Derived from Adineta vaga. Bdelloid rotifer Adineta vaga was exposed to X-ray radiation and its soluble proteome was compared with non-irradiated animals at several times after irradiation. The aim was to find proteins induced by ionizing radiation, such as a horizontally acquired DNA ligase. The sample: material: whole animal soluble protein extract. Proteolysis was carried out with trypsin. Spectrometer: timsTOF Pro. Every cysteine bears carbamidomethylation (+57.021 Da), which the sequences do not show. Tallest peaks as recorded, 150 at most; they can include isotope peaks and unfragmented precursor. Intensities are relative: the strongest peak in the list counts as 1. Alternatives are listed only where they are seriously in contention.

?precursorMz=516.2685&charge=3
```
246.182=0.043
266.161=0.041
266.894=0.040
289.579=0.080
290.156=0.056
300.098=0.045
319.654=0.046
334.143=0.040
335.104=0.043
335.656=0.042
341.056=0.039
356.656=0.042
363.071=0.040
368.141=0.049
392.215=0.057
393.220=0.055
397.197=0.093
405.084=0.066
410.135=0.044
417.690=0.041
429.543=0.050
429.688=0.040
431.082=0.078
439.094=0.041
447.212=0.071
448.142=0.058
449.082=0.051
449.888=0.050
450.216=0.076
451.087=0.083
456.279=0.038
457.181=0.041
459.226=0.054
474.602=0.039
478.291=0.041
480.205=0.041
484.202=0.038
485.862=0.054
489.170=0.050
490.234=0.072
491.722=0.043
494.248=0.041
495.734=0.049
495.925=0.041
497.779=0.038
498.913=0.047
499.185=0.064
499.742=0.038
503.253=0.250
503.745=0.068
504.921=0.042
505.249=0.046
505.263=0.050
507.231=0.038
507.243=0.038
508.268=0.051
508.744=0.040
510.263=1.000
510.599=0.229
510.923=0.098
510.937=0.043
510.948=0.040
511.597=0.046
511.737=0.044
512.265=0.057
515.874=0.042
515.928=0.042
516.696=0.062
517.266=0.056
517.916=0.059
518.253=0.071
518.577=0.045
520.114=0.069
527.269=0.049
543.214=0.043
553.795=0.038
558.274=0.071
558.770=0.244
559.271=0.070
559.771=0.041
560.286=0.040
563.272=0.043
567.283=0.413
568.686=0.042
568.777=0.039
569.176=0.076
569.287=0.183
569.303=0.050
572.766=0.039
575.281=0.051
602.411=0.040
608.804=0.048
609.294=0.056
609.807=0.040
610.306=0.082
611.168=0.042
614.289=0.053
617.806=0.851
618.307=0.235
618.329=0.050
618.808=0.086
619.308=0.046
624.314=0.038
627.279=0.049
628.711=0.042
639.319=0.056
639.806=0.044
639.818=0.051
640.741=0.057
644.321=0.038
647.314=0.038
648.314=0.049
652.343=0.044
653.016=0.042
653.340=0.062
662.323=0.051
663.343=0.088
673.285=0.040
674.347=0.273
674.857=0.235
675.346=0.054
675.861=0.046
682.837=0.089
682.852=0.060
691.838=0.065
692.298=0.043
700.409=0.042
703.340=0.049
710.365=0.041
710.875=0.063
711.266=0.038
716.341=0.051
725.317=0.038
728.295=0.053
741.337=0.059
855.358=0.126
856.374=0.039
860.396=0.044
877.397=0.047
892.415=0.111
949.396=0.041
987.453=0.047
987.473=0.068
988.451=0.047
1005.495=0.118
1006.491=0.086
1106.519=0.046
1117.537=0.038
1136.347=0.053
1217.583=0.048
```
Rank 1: QAITQLNDRN(+0.98)GTSK 0.98
Modified residues: deamidation on N10
Elemental formula: C62H107N21O25
Precursor mass error: +5.8 ppm
Intensity explained: 43%
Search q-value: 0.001
Observed mass: 1545.784 Da
Stretches of unproven order: Q1-A2, N7-D8, G11-K14
Peak assignments:
392.215 → y4
494.248 → y9-18^2
503.253 → y9^2
507.243 → y5
510.263 → precursor-18^3
510.599 → precursor-18^3 13C
510.937 → precursor-18^3 13C2
512.265 → b9-17^2
558.274 → y10-18^2
558.770 → y10-17^2
559.271 → y10-17^2 13C
559.771 → y10-17^2 13C2
567.283 → y10^2
569.287 → b10-18^2
608.804 → y11-18^2
609.294 → y11-17^2
617.806 → y11^2
618.307 → y11^2 13C
618.808 → y11^2 13C2
619.308 → y11^2 13C3
663.343 → y6
674.347 → y12^2
691.838 → b13-18^2
892.415 → y8
1005.495 → y9
1006.491 → y9 13C
1217.583 → y11-17